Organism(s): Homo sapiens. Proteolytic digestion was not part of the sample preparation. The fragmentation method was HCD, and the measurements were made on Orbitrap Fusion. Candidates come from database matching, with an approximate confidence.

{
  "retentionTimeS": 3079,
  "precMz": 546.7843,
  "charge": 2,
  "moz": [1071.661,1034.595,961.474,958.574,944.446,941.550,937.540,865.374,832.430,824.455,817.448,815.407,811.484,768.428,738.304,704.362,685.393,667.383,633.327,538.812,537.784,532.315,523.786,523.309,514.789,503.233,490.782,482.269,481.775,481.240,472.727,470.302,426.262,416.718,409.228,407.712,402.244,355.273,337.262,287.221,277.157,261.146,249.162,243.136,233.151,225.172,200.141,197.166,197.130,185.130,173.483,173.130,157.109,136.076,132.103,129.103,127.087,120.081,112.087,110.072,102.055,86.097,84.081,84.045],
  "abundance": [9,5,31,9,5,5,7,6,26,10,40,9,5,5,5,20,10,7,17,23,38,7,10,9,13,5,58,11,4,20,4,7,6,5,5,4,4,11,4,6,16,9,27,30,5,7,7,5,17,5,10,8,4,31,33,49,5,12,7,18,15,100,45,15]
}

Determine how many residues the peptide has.
Residues: 9.

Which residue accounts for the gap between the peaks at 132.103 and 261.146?
Taking the difference yields 129.043, in agreement with glutamate (E), residue mass 129.043.

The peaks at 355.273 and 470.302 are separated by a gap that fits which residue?
Observed difference: 115.029. Matching residue: aspartate (D). Residue mass: 115.027.

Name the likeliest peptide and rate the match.
KLLDNTM(+15.99)EI
Posterior probability: 99%

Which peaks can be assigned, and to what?
84.045,imm. E-18
84.081,imm. K-17
86.097,imm. L/I
102.055,imm. E
132.103,y1
243.136,y2-18
261.146,y2
337.262,b3-18
355.273,b3
407.712,b7-18(2+)
416.718,b7(2+)
470.302,b4
472.727,b8-17(2+)
481.240,b8(2+)
514.789,p-64(2+)
537.784,p-18(2+)
667.383,b6-18
685.393,b6
738.304,y6
768.428,b7-64
815.407,b7-17
832.430,b7
944.446,b8-17
961.474,b8

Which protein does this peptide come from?
FERM, ARHGEF and pleckstrin domain-containing protein 2 (FARP2, O94887), residues 49 to 57.